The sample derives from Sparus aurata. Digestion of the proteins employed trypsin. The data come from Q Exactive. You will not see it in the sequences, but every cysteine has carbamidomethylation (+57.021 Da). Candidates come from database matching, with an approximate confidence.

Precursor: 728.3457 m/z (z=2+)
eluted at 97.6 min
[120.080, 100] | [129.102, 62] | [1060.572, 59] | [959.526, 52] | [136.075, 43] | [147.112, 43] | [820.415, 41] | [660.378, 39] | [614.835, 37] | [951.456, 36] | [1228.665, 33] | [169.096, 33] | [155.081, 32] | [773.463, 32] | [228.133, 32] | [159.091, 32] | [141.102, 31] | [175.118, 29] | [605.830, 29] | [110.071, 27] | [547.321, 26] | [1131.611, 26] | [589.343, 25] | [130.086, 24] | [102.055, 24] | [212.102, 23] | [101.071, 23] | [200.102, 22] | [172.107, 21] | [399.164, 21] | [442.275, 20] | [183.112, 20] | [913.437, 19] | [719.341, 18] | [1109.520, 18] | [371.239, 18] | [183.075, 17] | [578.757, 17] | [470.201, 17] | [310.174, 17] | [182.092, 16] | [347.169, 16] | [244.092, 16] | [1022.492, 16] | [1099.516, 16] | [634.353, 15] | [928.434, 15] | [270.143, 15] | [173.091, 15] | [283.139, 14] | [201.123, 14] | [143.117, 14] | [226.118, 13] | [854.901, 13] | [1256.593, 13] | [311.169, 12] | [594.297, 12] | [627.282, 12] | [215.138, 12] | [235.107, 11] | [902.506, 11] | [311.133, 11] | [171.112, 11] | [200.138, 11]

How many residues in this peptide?
14 residues long.

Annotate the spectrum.
y1 +K 147.112, y5 547.321, y6 +S 634.353, y8 +GE 820.415, y9 +M 951.456, y10 +A 1022.492, y11 +S 1109.520, y12 +F 1256.593, b2 +QA 200.102, b3 +F 347.169, y1-H2O 129.102, y1-NH3 130.086, b2-H2O 182.092, b2-NH3 183.075, a1 101.071, a2 172.107, prec-H2O^2+ 719.341, immonium E 102.055, immonium F 120.080

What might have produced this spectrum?
QAFSAMGESPFGVK [90%]
Likely also present: LNPATGELAFAPVR (2+), giving y1 175.118, b2 228.133, y3 371.239, y4 442.275, y5 589.343, y6 660.378, y7 773.463, y8 902.506, y9 959.526, y10 1060.572, y11 1131.611, y12 1228.665